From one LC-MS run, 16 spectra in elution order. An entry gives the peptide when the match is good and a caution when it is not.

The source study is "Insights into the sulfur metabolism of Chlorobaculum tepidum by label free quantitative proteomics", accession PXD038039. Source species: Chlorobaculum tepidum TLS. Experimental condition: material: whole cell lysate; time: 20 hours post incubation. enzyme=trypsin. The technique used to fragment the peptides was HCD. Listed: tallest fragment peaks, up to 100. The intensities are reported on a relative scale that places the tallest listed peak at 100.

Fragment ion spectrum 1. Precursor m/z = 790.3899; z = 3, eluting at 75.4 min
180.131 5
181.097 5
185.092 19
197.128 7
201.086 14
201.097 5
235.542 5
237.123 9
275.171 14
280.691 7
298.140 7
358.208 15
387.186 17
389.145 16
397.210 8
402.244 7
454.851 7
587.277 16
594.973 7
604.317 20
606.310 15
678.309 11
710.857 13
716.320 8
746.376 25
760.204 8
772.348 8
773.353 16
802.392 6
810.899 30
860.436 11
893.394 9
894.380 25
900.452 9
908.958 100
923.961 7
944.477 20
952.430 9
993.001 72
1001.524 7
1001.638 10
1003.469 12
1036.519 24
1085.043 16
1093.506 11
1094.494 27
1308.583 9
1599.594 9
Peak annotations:
710.857 → y14²⁺
746.376 → y15²⁺
810.899 → y16²⁺
860.436 → y17²⁺
908.958 → y18²⁺
944.477 → y19²⁺
993.001 → y20²⁺
1036.519 → y21²⁺
1085.043 → y22²⁺
201.086 → b2
298.140 → b3
802.392 → y16-NH3²⁺
900.452 → y18-NH3²⁺
185.092 → internal PS
197.128 → internal PV
387.186 → internal VEAS
397.210 → internal APVE
Likeliest peptide: EAPSPAPVEASSAVSTENGSGIRR
Match confidence: 0.90
Monoisotopic mass: 2368.1619 Da
Order not shown by the fragments: E1-A2, S11-R24

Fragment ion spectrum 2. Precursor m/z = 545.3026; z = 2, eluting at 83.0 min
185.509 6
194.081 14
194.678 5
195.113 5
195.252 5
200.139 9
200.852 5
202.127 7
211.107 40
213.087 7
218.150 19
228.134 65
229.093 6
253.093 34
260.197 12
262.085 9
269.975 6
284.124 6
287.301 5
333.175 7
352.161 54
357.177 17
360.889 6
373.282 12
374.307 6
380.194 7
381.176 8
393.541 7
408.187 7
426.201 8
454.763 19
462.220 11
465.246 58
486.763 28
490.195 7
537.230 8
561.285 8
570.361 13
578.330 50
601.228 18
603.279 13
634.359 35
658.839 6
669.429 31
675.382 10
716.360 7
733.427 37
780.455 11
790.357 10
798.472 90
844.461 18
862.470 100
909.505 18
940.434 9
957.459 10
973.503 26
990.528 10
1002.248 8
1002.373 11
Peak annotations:
260.197 → y2
373.282 → y3
634.359 → y5
733.427 → y6
862.470 → y7
990.528 → y8
228.134 → b2
357.177 → b3
570.361 → y5-CH4SO
669.429 → y6-CH4SO
798.472 → y7-CH4SO
844.461 → y7-H2O
973.503 → y8-NH3
486.763 → y8-H2O²⁺
211.107 → b2-NH3
200.139 → a2
490.195 → internal EVNM[Oxidation]
Likeliest peptide: VQEVNM[Oxidation]LLK
Match confidence: 0.99
Monoisotopic mass: 1088.5900 Da
Order not shown by the fragments: N5-M6, L8-K9
Likely co-fragmented peptide: DHVIIPPANNVEDAK [z=3] - y2 218.150, b2 253.093, y3 333.175, b3 352.161, y4 462.220, b4 465.246, y5 561.285, b5 578.330, b6 675.382, y9 957.459

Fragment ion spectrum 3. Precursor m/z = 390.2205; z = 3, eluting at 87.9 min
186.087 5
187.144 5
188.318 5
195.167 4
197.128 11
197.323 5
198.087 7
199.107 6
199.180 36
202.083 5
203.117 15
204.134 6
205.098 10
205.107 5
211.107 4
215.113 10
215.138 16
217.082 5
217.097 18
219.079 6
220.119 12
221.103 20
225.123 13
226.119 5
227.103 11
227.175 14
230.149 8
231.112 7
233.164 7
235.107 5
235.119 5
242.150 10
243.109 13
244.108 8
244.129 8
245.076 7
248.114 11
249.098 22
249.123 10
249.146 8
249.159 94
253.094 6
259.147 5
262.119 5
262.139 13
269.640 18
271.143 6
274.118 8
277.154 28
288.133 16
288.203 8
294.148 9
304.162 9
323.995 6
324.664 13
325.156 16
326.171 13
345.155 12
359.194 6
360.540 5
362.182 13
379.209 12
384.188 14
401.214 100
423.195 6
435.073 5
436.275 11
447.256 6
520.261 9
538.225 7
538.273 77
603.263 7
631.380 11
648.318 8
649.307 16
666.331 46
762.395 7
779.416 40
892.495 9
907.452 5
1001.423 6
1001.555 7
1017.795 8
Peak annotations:
304.162 → y2
401.214 → y3
538.273 → y4
269.640 → y4²⁺
666.331 → y5
779.416 → y6
892.495 → y7
277.154 → b2
631.380 → b5
384.188 → y3-NH3
520.261 → y4-H2O
648.318 → y5-H2O
649.307 → y5-NH3
324.664 → y5-H2O²⁺
325.156 → y5-NH3²⁺
762.395 → y6-NH3
259.147 → b2-H2O
249.159 → a2
199.107 → internal PE-CO
199.180 → internal LL-CO
227.103 → internal PE
227.175 → internal LL
235.119 → internal HP
242.150 → internal LQ
379.209 → internal LQH
Likeliest peptide: LYLLQHPER
Match confidence: 0.99
Monoisotopic mass: 1167.6400 Da
Order not shown by the fragments: L1-Y2, E8-R9

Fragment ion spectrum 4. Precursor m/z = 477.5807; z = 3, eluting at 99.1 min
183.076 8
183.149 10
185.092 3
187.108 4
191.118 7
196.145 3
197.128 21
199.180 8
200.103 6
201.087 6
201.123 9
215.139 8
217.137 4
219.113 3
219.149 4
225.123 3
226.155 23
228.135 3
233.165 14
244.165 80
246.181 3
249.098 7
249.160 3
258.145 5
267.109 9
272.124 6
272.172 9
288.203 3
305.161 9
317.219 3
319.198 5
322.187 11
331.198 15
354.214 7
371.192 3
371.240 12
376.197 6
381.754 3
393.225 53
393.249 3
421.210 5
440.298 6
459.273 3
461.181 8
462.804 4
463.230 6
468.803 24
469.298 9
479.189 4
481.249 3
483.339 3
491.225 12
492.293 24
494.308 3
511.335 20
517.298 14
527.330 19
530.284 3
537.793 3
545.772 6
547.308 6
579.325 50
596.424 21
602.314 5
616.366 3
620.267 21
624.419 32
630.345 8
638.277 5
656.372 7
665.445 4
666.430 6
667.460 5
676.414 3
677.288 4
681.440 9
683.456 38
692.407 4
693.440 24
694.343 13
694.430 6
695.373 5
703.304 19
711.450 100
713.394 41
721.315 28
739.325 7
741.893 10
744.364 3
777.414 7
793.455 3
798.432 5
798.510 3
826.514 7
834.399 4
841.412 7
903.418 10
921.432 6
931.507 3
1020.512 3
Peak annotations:
322.187 → y2
393.225 → y3
492.293 → y4
579.325 → y5
692.407 → y6
793.455 → y7
530.284 → y9²⁺
638.277 → b5
739.325 → b6
305.161 → y2-NH3
376.197 → y3-NH3
225.123 → b2-H2O
491.225 → b4-H2O
620.267 → b5-H2O
721.315 → b6-H2O
834.399 → b7-H2O
921.432 → b8-H2O
215.139 → a2
258.145 → internal SVA
Likeliest peptide: EIEHETLSVAFR
Match confidence: 0.99
Monoisotopic mass: 1429.7201 Da
Order not shown by the fragments: E1-E3, H4-E5, F11-R12

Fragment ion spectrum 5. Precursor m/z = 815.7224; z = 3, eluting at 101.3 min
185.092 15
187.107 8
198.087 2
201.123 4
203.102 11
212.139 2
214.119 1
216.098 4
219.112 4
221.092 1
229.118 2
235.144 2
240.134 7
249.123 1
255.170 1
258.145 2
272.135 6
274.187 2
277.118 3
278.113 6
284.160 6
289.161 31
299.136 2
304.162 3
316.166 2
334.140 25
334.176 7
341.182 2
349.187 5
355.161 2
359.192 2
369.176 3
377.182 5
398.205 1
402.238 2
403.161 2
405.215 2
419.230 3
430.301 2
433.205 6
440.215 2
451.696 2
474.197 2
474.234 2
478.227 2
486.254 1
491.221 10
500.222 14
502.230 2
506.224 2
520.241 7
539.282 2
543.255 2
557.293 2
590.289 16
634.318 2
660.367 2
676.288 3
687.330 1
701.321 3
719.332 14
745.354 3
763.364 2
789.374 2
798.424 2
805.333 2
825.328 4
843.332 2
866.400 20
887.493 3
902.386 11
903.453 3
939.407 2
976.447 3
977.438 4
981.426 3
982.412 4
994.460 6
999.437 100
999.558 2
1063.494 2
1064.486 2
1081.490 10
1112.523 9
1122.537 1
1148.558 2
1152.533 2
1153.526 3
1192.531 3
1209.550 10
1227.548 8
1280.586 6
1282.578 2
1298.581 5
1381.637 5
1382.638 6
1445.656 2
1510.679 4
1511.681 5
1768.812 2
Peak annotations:
289.161 → y2
491.221 → y4
590.289 → y5
719.332 → y6
866.400 → y7
994.460 → y8
1081.490 → y9
1152.533 → y10
1209.550 → y11
1280.586 → y12
1381.637 → y13
1510.679 → y14
203.102 → b2
359.192 → b4
272.135 → y2-NH3
474.197 → y4-NH3
701.321 → y6-H2O
976.447 → y8-H2O
977.438 → y8-NH3
1192.531 → y11-NH3
185.092 → b2-H2O
284.160 → b3-H2O
341.182 → b4-H2O
398.205 → b5-H2O
789.374 → b8-H2O
198.087 → internal GAS-H2O
214.119 → internal VGG
216.098 → internal GAS
240.134 → internal TVG-H2O
258.145 → internal TVG
278.113 → internal GGY
377.182 → internal VGGY
486.254 → internal VEKE
1382.638 → y13 13C
1511.681 → y14 13C
Likeliest peptide: TTVGGYVEKETAGASQFEVSDNR
Match confidence: 0.99
Monoisotopic mass: 2444.1456 Da
Order not shown by the fragments: V3-G4, G5-K9, S20-D21, N22-R23
Likely co-fragmented peptide: SVFADIPPEQDEER [z=2] - b2 187.107, y2 304.162, b3 334.176, b4 405.215, y3 433.205, b5 520.241, y5 676.288, y6 805.333, y7 902.386, y8 999.437, y9 1112.523, y10 1227.548, y11 1298.581, y12 1445.656

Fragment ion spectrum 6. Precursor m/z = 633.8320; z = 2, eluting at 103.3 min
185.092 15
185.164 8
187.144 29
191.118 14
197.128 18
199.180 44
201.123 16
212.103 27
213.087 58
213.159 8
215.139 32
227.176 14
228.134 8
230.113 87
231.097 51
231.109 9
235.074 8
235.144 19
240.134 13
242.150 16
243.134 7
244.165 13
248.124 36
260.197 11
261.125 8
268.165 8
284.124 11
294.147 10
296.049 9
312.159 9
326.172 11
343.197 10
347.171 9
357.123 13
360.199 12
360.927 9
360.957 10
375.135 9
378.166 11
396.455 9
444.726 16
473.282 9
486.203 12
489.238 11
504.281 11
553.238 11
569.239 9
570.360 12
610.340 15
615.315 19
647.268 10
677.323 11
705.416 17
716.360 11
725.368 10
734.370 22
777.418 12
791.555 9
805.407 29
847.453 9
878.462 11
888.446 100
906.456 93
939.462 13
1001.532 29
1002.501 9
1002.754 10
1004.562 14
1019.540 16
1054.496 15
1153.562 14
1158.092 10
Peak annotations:
248.124 → y2
504.281 → b4
734.370 → b6
805.407 → b7
906.456 → b8
1019.540 → b9
230.113 → y2-H2O
231.097 → y2-NH3
343.197 → y3-H2O
615.315 → b5-H2O
716.360 → b6-H2O
888.446 → b8-H2O
444.726 → b8-H2O²⁺
1001.532 → b9-H2O
777.418 → a7
878.462 → a8
187.144 → internal TI-CO
197.128 → internal TI-H2O
215.139 → internal TI
242.150 → internal IQ
Likeliest peptide: KLFDETATIQT
Match confidence: 0.99
Monoisotopic mass: 1265.6503 Da
Order not shown by the fragments: K1-D4, E5-T6, Q10-T11

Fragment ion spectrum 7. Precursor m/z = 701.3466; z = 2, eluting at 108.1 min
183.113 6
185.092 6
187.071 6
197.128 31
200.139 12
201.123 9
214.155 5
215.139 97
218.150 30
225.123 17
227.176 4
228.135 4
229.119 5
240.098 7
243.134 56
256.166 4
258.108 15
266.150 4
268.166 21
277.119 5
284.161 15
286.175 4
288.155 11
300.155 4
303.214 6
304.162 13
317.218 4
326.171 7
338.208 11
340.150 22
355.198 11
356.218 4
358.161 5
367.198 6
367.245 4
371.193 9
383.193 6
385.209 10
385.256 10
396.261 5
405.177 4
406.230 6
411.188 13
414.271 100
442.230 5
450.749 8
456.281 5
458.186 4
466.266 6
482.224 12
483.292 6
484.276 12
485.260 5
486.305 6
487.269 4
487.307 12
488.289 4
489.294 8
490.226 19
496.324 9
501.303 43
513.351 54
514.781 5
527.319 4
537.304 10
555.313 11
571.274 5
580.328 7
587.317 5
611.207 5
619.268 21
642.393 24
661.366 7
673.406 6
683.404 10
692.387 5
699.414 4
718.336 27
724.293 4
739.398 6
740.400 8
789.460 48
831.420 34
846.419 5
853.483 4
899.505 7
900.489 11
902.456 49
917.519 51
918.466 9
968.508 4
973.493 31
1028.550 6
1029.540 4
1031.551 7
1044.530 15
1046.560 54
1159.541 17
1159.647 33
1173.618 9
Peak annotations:
304.162 → y2
490.226 → y4
619.268 → y5
718.336 → y6
831.420 → y7
902.456 → y8
973.493 → y9
1044.530 → y10
243.134 → b2
358.161 → b3
571.274 → b6
225.123 → b2-H2O
340.150 → b3-H2O
411.188 → b4-H2O
482.224 → b5-H2O
215.139 → a2
256.166 → internal AAL
258.108 → internal DAA
300.155 → internal LDA
371.193 → internal LDAA
Likeliest peptide: ELDAAALVEGEER
Match confidence: 0.99
Monoisotopic mass: 1400.6783 Da
Order not shown by the fragments: E1-L2, G10-E11, E12-R13

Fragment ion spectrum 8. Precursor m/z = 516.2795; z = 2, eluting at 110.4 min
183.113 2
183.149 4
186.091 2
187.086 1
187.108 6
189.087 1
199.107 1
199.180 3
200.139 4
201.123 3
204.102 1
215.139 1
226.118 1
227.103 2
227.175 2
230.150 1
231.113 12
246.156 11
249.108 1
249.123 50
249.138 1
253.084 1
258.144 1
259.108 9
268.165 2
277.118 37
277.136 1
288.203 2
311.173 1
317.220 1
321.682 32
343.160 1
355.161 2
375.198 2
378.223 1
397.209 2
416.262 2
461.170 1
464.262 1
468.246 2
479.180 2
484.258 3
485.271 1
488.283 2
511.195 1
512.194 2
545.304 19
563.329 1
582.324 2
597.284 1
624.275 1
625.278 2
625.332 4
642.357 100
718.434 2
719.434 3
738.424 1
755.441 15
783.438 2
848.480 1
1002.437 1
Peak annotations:
246.156 → y2
375.198 → y3
488.283 → y4
545.304 → y5
642.357 → y6
321.682 → y6²⁺
755.441 → y7
378.223 → y7²⁺
277.118 → b2
625.332 → y6-NH3
259.108 → b2-H2O
249.123 → a2
268.165 → internal LPG
397.209 → internal PGLE
468.246 → internal PGLEA
Likeliest peptide: EFLPGLEAR
Match confidence: 0.95
Monoisotopic mass: 1030.5447 Da
Order not shown by the fragments: E1-F2, A8-R9

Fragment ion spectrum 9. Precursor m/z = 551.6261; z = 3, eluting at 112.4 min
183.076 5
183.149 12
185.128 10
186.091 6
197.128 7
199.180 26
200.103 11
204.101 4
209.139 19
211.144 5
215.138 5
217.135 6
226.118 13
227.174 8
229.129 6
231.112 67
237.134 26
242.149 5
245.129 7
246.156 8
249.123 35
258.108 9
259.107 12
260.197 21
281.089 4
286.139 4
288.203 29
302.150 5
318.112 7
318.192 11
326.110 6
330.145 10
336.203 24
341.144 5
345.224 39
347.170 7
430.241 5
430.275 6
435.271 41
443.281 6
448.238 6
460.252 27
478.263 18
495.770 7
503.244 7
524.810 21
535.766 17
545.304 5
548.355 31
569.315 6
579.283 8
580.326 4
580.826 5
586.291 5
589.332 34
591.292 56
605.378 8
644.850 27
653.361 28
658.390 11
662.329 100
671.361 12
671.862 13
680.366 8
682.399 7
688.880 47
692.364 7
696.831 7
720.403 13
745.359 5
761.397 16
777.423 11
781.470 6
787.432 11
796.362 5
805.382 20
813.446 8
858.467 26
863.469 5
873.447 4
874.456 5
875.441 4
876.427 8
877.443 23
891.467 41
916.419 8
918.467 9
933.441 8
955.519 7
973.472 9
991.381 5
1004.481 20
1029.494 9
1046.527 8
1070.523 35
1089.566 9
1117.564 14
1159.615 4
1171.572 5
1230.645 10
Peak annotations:
260.197 → y2
443.281 → y7²⁺
524.810 → y8²⁺
589.332 → y9²⁺
653.361 → y10²⁺
688.880 → y11²⁺
580.326 → y9-H2O²⁺
644.850 → y10-NH3²⁺
680.366 → y11-NH3²⁺
259.107 → b2-H2O
330.145 → b3-H2O
503.244 → b8-H2O²⁺
249.123 → a2
580.826 → y9-H2O²⁺ 13C
Likeliest peptide: EFAQEYRVEQIIK
Match confidence: 0.98
Monoisotopic mass: 1651.8570 Da
Order not shown by the fragments: E1-F2, R7-I11, I12-K13
Likely co-fragmented peptide: HVVVIGDGNVAMDVAR [z=3] - b2 237.134, y2 246.156, b3 336.203, y3 345.224, b4 435.271, y4 460.252, b5 548.355, y5 591.292, b6 605.378, y6 662.329, b7 720.403, y7 761.397, b8 777.423, y8 875.441, b9 891.467

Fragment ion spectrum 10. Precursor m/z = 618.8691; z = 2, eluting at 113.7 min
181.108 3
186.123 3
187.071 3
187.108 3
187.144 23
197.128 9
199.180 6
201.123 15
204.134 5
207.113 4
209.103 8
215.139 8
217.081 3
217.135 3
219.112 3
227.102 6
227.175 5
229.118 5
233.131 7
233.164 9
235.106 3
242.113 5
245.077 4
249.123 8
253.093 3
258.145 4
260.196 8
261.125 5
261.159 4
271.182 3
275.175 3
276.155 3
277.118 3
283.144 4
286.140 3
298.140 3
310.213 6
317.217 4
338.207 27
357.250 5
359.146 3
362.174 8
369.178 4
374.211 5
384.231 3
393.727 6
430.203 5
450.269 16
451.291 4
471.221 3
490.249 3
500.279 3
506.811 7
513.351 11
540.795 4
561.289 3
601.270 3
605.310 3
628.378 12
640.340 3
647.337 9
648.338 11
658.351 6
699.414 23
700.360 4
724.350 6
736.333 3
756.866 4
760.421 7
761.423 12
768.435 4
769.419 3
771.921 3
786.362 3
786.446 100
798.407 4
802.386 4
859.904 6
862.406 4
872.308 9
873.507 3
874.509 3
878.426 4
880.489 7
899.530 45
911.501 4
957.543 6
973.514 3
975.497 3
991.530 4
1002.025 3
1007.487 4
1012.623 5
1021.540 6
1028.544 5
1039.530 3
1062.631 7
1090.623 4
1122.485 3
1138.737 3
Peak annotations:
260.196 → y2
357.250 → y3
513.351 → y4
628.378 → y5
699.414 → y6
786.446 → y7
393.727 → y7²⁺
899.530 → y8
450.269 → y8²⁺
1012.623 → y9
506.811 → y9²⁺
338.207 → b3
451.291 → b4
880.489 → b8
1090.623 → b10
768.435 → y7-H2O
769.419 → y7-NH3
207.113 → b2-H2O
197.128 → a2
310.213 → a3
1062.631 → a10
187.071 → internal AD
199.180 → internal II-CO
201.123 → internal LS
227.175 → internal II
430.203 → internal SADR
Likeliest peptide: [Gln->pyro-Glu]-QIILSADRPIK
Match confidence: 0.99
Monoisotopic mass: 1235.7238 Da
Order not shown by the fragments: Q1-I2
Likely co-fragmented peptide: TIM[Oxidation]LLGSGELGK [z=2] - y2 204.134, b2 215.139, y3 317.217, b3 362.174, y7 647.337, y8 760.421, y9 873.507

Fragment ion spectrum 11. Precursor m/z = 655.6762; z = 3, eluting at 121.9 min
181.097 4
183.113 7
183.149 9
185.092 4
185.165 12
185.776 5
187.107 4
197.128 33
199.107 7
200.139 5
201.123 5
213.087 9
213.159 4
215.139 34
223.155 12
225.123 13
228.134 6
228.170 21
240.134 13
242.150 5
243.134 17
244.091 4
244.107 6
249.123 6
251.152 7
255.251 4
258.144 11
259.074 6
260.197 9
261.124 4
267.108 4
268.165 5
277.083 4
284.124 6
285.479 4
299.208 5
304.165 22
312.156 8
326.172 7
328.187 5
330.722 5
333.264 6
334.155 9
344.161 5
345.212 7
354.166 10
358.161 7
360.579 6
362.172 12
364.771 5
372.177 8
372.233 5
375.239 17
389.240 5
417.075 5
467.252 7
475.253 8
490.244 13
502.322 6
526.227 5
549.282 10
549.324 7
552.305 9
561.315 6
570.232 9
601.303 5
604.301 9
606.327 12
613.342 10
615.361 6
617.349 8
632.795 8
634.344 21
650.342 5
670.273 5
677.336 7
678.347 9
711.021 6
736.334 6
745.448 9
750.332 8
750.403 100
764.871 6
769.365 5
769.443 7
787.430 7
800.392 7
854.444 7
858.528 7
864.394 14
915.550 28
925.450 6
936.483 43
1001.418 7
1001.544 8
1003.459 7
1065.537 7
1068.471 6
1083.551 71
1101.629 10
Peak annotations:
260.197 → y2
502.322 → y4
617.349 → y5
745.448 → y6
858.528 → y7
915.550 → y8
1101.629 → y9
854.444 → y14²⁺
258.144 → b2
736.334 → b6
864.394 → b7
240.134 → b2-H2O
601.303 → b5-CH4SO
800.392 → b7-CH4SO
634.344 → precursor-CH4SO³⁺
Likeliest peptide: KEM[Oxidation]LM[Oxidation]AQWGLKDELLK
Match confidence: 0.90
Monoisotopic mass: 1964.0111 Da
Order not shown by the fragments: K1-E2, M3-A6, E13-L14, L15-K16

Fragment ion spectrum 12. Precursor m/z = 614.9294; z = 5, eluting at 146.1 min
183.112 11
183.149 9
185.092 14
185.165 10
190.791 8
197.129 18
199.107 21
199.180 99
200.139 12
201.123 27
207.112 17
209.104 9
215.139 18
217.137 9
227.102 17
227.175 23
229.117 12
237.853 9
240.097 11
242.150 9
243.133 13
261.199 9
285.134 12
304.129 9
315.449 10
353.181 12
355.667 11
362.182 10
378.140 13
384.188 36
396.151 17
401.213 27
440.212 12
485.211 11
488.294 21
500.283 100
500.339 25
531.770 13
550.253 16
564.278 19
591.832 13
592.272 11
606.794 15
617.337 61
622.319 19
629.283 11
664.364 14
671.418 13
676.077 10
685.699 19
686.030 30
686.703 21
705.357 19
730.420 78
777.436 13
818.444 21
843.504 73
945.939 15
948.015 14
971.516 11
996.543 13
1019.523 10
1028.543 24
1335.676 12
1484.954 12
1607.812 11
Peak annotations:
488.294 → y4
617.337 → y5
730.420 → y6
843.504 → y7
777.436 → y13²⁺
685.699 → y18³⁺
227.175 → b2
622.319 → b5
818.444 → b7
1019.523 → y18-NH3²⁺
199.180 → a2
378.140 → internal EEH-H2O
396.151 → internal EEH
686.030 → y18³⁺ 13C
Likeliest peptide: LIEEHPVPTPSAM[Oxidation]VAHFQNILLENAKR
Match confidence: 0.90
Monoisotopic mass: 3069.6070 Da
Order not shown by the fragments: E3-H5, P6-V7, P8-T9, P10-V14, A15-I20, N24-R27

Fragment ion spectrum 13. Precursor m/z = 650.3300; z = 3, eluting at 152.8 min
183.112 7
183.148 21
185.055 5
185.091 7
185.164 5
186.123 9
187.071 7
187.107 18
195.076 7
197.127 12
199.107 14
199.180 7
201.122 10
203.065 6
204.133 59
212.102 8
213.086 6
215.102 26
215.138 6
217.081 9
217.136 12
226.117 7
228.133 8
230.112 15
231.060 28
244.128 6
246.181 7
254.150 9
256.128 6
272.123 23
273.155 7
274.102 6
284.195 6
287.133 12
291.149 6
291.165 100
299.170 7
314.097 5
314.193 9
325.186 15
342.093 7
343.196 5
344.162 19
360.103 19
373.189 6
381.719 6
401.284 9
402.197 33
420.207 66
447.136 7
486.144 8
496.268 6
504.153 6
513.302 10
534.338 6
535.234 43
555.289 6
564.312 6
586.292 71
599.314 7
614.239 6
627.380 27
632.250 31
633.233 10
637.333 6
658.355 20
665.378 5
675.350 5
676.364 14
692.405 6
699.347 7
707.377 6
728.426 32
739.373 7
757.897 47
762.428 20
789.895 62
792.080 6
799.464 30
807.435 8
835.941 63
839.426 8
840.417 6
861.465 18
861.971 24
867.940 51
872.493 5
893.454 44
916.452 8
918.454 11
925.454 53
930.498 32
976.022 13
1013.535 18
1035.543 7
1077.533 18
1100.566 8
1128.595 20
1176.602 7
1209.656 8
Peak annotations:
534.338 → y4
665.378 → y5
762.428 → y6
381.719 → y6²⁺
739.373 → y11²⁺
789.895 → y12²⁺
839.426 → y13²⁺
867.940 → y14²⁺
925.454 → y15²⁺
215.102 → b2
272.123 → b3
1128.595 → y9-CH4SO
707.377 → y11-CH4SO²⁺
757.897 → y12-CH4SO²⁺
807.435 → y13-CH4SO²⁺
835.941 → y14-CH4SO²⁺
893.454 → y15-CH4SO²⁺
916.452 → y15-H2O²⁺
187.107 → a2
244.128 → a3
Likeliest peptide: VDGVTERPM[Oxidation]WPMIVFR
Match confidence: 0.99
Monoisotopic mass: 1947.9699 Da
Order not shown by the fragments: E6-W10, I13-R16

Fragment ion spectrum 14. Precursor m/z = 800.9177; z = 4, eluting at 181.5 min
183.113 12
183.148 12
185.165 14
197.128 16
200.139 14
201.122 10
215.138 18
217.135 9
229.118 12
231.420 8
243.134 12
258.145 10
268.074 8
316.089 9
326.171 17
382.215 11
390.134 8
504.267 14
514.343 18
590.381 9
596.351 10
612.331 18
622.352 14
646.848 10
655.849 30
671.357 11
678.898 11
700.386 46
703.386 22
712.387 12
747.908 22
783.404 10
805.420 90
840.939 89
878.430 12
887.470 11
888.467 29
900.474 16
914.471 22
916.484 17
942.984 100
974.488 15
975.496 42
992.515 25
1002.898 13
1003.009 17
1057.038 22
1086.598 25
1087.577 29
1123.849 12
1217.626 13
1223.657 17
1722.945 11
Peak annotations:
504.267 → y4
700.386 → y6
888.467 → y8
975.496 → y9
1217.626 → y11
916.484 → b8
1086.598 → b10
1223.657 → b11
612.331 → b11²⁺
655.849 → b12²⁺
712.387 → b13²⁺
747.908 → b14²⁺
805.420 → b15²⁺
840.939 → b16²⁺
914.471 → b17²⁺
942.984 → b18²⁺
992.515 → b19²⁺
1057.038 → b20²⁺
258.145 → y2-H2O
596.351 → b5-NH3
646.848 → b12-H2O²⁺
703.386 → b13-H2O²⁺
183.113 → internal SL-H2O
197.128 → internal PV
201.122 → internal SL
215.138 → internal EL-CO
229.118 → internal VE
243.134 → internal EL
326.171 → internal PVE
Likeliest peptide: RVLIMSTDVAHSLADAFGVELSSTPVEVEK
Match confidence: 0.99
Monoisotopic mass: 3199.6435 Da
Order not shown by the fragments: R1-D8, V9-A10, S23-T24, P25-V26, E27-K30

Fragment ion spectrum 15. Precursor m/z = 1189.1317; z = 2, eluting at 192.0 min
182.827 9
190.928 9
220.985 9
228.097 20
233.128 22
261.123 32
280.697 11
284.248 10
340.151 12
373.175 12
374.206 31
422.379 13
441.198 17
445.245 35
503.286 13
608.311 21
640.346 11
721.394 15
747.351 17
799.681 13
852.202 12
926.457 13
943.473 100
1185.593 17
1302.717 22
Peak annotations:
503.286 → y4
747.351 → y6
943.473 → y8
1185.593 → y10
373.175 → y3-NH3
926.457 → y8-NH3
228.097 → b3-H2O
374.206 → internal IPY
441.198 → internal PVDE
445.245 → internal PYLA
608.311 → internal PYLAY
721.394 → internal PYLAYL
Likeliest peptide: ASSIPYLAYLLEIPVDELNEK
Match confidence: 0.60
Lower-ranked matches: another sequence or form - 0.40

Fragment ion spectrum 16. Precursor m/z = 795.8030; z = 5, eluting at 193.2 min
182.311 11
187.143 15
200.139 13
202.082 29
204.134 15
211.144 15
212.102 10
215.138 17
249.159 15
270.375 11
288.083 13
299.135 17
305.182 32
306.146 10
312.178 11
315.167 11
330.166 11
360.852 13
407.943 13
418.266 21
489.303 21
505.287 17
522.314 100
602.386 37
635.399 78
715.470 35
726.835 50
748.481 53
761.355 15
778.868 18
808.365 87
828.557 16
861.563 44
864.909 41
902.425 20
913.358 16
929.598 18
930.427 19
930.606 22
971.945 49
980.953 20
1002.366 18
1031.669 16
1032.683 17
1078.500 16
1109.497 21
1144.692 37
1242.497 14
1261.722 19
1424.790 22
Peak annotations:
312.178 → y2
522.314 → y4
635.399 → y5
748.481 → y6
861.563 → y7
1031.669 → y9
1261.722 → y11
1424.790 → y12
1078.500 → b11
726.835 → b14²⁺
808.365 → b15²⁺
864.909 → b16²⁺
930.427 → b17²⁺
980.953 → b18²⁺
505.287 → y4-NH3
212.102 → b3-H2O
971.945 → b18-H2O²⁺
202.082 → internal SN
211.144 → internal LP
288.083 → internal DDG
299.135 → internal SNP
315.167 → internal LSN
Likeliest peptide: AASNPGHTGREPYNYIMTYLSNIYDDGLLILPIHR
Match confidence: 0.90
Monoisotopic mass: 3973.9785 Da
Order not shown by the fragments: A1-E11, P12-N14, Y19-I23, G27-L28, P32-I33, H34-R35